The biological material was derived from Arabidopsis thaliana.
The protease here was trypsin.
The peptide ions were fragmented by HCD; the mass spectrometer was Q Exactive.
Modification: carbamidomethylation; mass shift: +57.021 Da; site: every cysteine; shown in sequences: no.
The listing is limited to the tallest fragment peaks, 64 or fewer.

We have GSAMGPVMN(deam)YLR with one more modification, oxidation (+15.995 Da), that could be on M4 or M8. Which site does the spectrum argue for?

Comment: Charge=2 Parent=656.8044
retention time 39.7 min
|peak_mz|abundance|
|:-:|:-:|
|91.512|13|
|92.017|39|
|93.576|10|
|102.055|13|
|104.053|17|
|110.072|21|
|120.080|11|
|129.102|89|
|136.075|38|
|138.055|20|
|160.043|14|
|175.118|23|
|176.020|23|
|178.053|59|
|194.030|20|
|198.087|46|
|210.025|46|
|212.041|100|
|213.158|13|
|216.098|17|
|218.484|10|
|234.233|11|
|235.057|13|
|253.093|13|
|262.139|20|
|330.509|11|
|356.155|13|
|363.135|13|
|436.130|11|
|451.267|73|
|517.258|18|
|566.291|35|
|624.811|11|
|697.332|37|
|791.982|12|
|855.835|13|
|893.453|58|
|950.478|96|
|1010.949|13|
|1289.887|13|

y5 at 697.332, y7 at 893.453 and y8 at 950.478 will fit M4 but will not fit M8. The modification is located at M4, i.e. GSAM(ox)GPVMN(deam)YLR.

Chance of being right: 99%
Marked peaks: imm. M 104.053; imm. Y 136.075; y1 175.118; b3-18 198.087; b3 216.098; b5-64 356.155; b4 363.135; y3 451.267; y4 566.291; y5 697.332; y7 893.453; y8 950.478